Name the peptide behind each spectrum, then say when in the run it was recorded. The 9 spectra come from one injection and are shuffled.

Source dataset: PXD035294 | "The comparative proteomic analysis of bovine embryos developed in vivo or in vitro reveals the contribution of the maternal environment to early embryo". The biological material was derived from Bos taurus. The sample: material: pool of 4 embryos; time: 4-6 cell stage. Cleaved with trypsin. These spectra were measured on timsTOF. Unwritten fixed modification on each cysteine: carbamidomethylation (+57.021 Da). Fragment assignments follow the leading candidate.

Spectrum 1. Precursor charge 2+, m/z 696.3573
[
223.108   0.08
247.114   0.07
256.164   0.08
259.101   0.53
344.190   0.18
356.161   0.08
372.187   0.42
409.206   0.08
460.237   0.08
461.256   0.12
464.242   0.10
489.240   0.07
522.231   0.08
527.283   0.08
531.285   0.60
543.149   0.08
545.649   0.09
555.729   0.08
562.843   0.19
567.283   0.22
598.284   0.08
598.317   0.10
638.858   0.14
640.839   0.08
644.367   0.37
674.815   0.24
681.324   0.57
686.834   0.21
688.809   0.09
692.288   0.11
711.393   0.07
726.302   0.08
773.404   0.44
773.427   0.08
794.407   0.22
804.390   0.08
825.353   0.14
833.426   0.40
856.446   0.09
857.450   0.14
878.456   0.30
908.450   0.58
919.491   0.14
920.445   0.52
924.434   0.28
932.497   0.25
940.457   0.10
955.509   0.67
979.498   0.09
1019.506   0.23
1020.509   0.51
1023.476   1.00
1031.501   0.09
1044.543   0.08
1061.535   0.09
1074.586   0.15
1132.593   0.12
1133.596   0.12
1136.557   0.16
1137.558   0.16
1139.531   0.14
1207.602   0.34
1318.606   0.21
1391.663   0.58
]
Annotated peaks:
567.283,y_4
681.324,y_5 +N
794.407,y_6 +L
908.450,y_7 +N
1023.476,y_8 +D
1136.557,y_9 +I
1207.602,y_10 +A
256.164,b_3 +IAA
598.317,b_6 +IDN
711.393,b_7 +L
1137.558,y_9 isotope
Assignment: IAAIDNLNQYTR [probable]
Retention time: 51.1 min

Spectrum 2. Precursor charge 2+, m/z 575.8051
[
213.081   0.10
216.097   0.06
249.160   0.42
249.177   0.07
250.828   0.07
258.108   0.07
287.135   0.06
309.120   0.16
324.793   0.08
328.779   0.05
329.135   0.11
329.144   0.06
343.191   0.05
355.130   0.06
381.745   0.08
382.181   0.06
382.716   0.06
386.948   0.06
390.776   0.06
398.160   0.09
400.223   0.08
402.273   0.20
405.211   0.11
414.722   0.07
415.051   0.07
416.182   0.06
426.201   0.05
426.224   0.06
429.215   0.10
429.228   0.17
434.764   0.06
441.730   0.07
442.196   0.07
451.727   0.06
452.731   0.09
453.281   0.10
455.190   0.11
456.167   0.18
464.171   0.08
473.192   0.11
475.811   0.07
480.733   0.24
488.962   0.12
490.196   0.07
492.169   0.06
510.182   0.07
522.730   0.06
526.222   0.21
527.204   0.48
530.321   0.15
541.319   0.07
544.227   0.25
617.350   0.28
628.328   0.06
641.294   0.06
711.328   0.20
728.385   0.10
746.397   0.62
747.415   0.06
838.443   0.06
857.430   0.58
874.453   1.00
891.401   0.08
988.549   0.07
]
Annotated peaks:
402.273,y_4
530.321,y_5 +Q
617.350,y_6 +S
746.397,y_7 +E
874.453,y_8 +Q
405.211,b_3 +YIQ
728.385,y_7-H2O
857.430,y_8-NH3
429.228,y_8-NH3++
249.160,a_2
216.097,internal SQ
258.108,internal QE
473.192,internal QESQ
Assignment: YIQESQALAK [confident]
Retention time: 20.2 min

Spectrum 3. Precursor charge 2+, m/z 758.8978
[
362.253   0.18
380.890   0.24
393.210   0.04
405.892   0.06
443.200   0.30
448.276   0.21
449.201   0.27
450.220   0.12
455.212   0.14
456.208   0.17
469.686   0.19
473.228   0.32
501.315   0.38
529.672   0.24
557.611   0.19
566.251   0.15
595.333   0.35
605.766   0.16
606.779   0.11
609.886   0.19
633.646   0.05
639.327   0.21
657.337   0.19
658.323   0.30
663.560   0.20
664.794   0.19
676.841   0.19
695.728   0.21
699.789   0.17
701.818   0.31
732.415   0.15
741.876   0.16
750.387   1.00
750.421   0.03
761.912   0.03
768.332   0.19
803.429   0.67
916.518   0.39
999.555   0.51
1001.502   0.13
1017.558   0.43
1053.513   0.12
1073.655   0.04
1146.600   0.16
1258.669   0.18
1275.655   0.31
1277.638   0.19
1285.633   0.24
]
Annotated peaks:
448.276,y_4
595.333,y_5 +F
732.415,y_6 +H
803.429,y_7 +A
916.518,y_8 +L
1017.558,y_9 +T
1146.600,y_10 +E
1275.655,y_11 +E
393.210,y_7-H2O++
999.555,y_9-H2O
676.841,b_12-H2O++
750.387,parent-NH3++
443.200,internal AHFS
Assignment: QIEETLAHFSLTK [confident]
Retention time: 58.1 min

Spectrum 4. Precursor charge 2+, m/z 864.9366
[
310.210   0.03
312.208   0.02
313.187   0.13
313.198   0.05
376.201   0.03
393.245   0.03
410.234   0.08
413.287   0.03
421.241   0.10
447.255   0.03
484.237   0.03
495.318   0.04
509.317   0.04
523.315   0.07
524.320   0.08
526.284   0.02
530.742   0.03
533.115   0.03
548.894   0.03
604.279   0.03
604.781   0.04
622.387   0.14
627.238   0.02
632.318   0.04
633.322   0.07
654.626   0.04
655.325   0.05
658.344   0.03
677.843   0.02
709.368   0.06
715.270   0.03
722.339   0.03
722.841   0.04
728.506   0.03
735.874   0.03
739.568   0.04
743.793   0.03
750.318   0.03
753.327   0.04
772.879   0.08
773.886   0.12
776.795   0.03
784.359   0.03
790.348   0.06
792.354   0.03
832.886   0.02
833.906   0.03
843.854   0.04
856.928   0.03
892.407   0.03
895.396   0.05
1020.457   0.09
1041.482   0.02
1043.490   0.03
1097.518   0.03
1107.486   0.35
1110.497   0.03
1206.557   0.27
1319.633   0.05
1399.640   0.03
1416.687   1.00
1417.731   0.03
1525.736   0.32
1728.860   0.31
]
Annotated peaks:
447.255,y_4
633.322,y_5 +W
1020.457,y_8 +EEE
1107.486,y_9 +S
1206.557,y_10 +V
1319.633,y_11 +I
1416.687,y_12 +P
772.879,y_13++ +Q
313.187,b_3 +ALQ
410.234,b_4 +P
523.315,b_5 +I
622.387,b_6 +V
1399.640,y_12-NH3
1728.860,parent
310.210,internal PIV
526.284,internal PIVSE
655.325,internal PIVSEE
Assignment: ALQPIVSEEEWAQTK [confident]
Retention time: 61.5 min

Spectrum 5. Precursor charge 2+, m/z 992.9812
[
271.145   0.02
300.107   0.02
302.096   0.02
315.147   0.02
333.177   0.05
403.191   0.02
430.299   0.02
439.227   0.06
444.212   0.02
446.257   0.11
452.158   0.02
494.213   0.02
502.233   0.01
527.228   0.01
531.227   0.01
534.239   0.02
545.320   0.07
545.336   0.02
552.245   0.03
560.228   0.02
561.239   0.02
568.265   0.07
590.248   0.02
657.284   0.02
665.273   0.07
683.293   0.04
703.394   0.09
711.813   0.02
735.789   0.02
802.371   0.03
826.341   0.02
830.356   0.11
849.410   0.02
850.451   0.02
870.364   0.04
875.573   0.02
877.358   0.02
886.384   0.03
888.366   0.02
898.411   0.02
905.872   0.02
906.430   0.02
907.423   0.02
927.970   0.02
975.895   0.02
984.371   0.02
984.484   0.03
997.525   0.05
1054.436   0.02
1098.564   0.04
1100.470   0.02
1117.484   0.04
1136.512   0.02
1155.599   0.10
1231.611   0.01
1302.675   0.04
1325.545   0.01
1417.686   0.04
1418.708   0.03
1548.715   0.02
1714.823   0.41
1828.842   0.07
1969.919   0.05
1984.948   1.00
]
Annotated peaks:
333.177,y_3 +DAK
446.257,y_4 +I
545.336,y_5 +V
703.394,y_7 +SA
850.451,y_8 +F
997.525,y_9 +F
1098.564,y_10 +T
1155.599,y_11 +G
1302.675,y_12 +F
1417.686,y_13 +D
1714.823,y_16 +PAE
1828.842,y_17 +N
271.145,b_3 +VGN
439.227,b_5 +PA
568.265,b_6 +E
683.293,b_7 +D
830.356,b_8 +F
849.410,y_16-NH3++
906.430,y_17-NH3++
665.273,b_7-H2O
870.364,b_9-NH3
1117.484,b_11-H2O
802.371,a_8
984.484,parent-NH3++
1984.948,parent
560.228,internal PAEDF
Assignment: VGNPAEDFGTFFSAVIDAK [confident]
Retention time: 96.8 min

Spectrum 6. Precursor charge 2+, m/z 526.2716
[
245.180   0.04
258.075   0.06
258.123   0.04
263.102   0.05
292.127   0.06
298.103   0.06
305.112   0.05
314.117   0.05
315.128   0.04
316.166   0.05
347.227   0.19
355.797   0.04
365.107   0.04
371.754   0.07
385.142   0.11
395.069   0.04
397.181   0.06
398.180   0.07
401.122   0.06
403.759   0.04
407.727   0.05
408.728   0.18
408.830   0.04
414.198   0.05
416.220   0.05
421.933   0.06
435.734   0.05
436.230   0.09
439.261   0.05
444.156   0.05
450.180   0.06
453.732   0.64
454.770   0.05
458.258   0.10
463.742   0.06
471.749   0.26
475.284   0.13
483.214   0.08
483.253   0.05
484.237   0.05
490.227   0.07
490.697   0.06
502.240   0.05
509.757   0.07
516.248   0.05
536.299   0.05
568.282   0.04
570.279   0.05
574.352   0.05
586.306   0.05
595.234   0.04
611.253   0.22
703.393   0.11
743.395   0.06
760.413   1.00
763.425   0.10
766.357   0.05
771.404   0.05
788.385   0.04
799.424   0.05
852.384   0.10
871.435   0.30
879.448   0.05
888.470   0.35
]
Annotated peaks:
347.227,y_3 +SLK
475.284,y_4 +Q
574.352,y_5 +V
703.393,y_6 +E
760.413,y_7 +G
888.470,y_8 +Q
292.127,b_2 +YQ
458.258,y_4-NH3
743.395,y_7-NH3
435.734,y_8-H2O++
436.230,y_8-NH3++
315.128,internal QGE
414.198,internal QGEV
Assignment: YQGEVQSLK [confident]
Retention time: 15.1 min

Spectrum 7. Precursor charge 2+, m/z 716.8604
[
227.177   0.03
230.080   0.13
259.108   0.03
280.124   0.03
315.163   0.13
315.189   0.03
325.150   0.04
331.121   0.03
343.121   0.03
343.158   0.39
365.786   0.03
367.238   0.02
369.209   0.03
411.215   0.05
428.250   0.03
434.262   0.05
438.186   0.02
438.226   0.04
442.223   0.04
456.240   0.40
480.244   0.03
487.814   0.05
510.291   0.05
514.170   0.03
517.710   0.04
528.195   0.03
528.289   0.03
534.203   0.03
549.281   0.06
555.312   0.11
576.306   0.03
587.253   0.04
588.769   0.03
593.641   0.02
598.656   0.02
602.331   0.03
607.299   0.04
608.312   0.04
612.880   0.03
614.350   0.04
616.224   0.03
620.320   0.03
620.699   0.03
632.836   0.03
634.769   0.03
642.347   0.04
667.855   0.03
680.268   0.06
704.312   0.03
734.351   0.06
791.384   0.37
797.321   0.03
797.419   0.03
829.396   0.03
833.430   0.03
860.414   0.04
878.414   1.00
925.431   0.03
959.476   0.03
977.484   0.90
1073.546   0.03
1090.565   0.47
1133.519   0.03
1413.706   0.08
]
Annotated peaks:
434.262,y_4
549.281,y_5 +D
620.320,y_6 +A
734.351,y_7 +N
791.384,y_8 +G
878.414,y_9 +S
977.484,y_10 +V
1090.565,y_11 +L
602.331,y_12++ +I
230.080,b_2 +DN
343.158,b_3 +I
456.240,b_4 +L
555.312,b_5 +V
642.347,b_6 +S
860.414,y_9-H2O
959.476,y_10-H2O
480.244,y_10-H2O++
1073.546,y_11-NH3
325.150,b_3-H2O
438.226,b_4-H2O
315.163,a_3
428.250,a_4
614.350,a_6
Assignment: DNILVSGNADSTVK [confident]
Retention time: 37.5 min

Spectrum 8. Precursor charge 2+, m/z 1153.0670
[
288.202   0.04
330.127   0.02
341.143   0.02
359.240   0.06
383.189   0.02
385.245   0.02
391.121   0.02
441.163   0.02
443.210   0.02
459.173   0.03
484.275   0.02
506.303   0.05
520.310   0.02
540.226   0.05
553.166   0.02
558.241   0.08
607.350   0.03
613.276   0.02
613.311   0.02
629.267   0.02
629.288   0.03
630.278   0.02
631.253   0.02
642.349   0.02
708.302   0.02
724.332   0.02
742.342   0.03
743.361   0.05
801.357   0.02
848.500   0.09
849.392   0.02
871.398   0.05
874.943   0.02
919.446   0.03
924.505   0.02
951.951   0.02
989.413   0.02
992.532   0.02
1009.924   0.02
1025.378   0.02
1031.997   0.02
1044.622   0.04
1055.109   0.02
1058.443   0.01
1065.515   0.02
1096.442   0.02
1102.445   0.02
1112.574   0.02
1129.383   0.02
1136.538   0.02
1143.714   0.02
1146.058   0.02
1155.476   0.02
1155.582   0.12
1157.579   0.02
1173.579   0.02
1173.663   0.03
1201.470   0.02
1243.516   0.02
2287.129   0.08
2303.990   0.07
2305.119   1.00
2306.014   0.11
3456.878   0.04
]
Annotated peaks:
288.202,y_2 +LR
359.240,y_3 +A
506.303,y_4 +F
607.350,y_5 +T
848.500,y_7 +QL
1044.622,y_9 +PV
1173.663,y_10 +E
459.173,b_4
558.241,b_5 +V
871.398,b_8 +AIE
441.163,b_4-H2O
540.226,b_5-H2O
1243.516,b_11-H2O
330.127,internal EEA
341.143,internal NEP
Assignment: EEEAVAIEM(ox)NEPVQLTFALR [confident]
Retention time: 81.9 min

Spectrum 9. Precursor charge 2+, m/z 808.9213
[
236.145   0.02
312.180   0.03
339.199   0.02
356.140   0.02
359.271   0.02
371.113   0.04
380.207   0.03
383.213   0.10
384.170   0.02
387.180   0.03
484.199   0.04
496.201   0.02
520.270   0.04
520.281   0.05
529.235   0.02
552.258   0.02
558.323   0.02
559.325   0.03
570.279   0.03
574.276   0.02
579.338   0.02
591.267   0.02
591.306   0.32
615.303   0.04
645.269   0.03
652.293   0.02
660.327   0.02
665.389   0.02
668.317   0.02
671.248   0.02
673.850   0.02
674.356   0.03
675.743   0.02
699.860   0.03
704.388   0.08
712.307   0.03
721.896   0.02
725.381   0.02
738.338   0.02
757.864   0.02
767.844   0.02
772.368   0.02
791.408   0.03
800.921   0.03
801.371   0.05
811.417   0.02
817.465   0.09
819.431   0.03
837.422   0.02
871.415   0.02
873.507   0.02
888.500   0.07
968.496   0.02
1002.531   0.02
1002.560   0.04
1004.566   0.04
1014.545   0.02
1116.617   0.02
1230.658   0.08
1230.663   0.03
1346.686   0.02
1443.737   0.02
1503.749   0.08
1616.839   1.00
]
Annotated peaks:
312.180,y_2 +HR
383.213,y_3 +A
520.270,y_4 +H
591.306,y_5 +A
704.388,y_6 +I
817.465,y_7 +L
888.500,y_8 +A
1002.560,y_9 +N
558.323,y_10++ +L
1230.663,y_11 +D
1503.749,y_14 +SAD
387.180,b_4
615.303,b_6 +DL
574.276,y_5-NH3
699.860,y_13-H2O++
484.199,b_5-H2O
712.307,b_7-NH3
1616.839,parent
Assignment: LSADDLNALIAHAHR [confident]
Retention time: 61.7 min